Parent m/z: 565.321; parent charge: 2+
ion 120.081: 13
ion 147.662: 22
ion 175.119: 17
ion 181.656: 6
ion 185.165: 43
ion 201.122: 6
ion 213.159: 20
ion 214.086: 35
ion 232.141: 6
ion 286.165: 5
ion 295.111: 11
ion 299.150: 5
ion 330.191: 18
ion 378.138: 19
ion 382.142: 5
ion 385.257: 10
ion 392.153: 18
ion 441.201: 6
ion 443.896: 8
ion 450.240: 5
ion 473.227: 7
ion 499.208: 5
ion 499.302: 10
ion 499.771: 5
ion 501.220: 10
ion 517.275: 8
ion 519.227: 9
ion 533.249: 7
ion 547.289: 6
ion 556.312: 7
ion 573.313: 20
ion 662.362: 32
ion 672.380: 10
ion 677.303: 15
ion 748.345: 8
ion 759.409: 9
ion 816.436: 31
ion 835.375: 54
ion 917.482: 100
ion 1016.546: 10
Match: IVTGSVNQVGR, 99%
PTMs: none
Intensity explained: 45%
Bond coverage: 8 of 10
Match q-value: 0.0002
Protein: Tetracyclin repressor-like C-terminal domain-containing protein (Rv0258c, P95215)
Residues whose order the peaks leave open: N7-V9
Peaks accounted for: 175.119 y1+, 185.165 a2+, 201.122 internal-VT, 213.159 b2+, 232.141 y2+, 450.240 y9-H2O++, 499.771 y10-H2O++, 556.312 p-H2O++, 573.313 y5+, 672.380 y6+, 759.409 y7+, 816.436 y8+, 917.482 y9+, 1016.546 y10+

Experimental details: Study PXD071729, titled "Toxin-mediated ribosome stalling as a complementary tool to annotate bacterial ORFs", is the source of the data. Taxonomy: Mycobacterium tuberculosis H37Rv. The digestion used trypsin. Mass spectrometer used: Orbitrap Eclipse.